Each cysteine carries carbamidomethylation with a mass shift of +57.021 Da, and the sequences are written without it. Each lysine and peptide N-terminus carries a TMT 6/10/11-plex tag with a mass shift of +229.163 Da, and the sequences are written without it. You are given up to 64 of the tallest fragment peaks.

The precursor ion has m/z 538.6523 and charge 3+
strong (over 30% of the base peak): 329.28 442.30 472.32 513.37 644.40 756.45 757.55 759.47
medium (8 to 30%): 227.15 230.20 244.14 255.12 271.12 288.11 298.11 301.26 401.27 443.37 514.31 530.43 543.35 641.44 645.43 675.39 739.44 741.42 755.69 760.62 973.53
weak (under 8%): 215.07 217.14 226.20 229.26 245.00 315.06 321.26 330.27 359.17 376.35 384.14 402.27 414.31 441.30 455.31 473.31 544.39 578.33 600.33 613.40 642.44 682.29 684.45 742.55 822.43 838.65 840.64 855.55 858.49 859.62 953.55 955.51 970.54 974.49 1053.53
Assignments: y2-NH3 at 271.12 | y2 at 288.11 | a1 at 301.26 | b1 at 329.28 | y3 at 401.27 | a2 at 414.31 | b2 at 442.30 | b2 isotope at 443.37 | y4-NH3 at 455.31 | y4 at 472.32 | y4 isotope at 473.31 | b3 at 513.37 | b3 isotope at 514.31 | y5 at 543.35 | y5 isotope at 544.39 | a4 at 613.40 | b4 at 641.44 | b4 isotope at 642.44 | y6 at 644.40 | y6 isotope at 645.43 | b5-NH3 at 739.44 | y7-H2O at 741.42 | y7-H2O isotope at 742.55 | b5 at 756.45 | b5 isotope at 757.55 | y7 at 759.47 | y7 isotope at 760.62 | b6 at 855.55 | y8 at 858.49 | b7-NH3 at 953.55 | y9-H2O at 955.51 | b7 at 970.54 | y9 at 973.53 | y9 isotope at 974.49 | b8-H2O at 1053.53
Matches:
- VIAQDVDTAALLR - 0.99
Modifications: only the fixed ones
Share of listed intensity explained: 81%
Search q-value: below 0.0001
From protein: Cadherin-related family member 2 (Cdhr2, E9Q7P9)
Protein's organism: Mus musculus
Neutral mass: 1612.935 Da
Stretches of unproven order: L12-R13

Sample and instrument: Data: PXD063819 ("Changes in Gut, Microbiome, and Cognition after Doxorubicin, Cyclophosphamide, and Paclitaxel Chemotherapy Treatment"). The sample was prepared from Mus musculus. Proteolysis was carried out with trypsin. Mass spectrometer used: Orbitrap Eclipse. Fragments were measured at unit resolution, so match them within 0.5 m/z.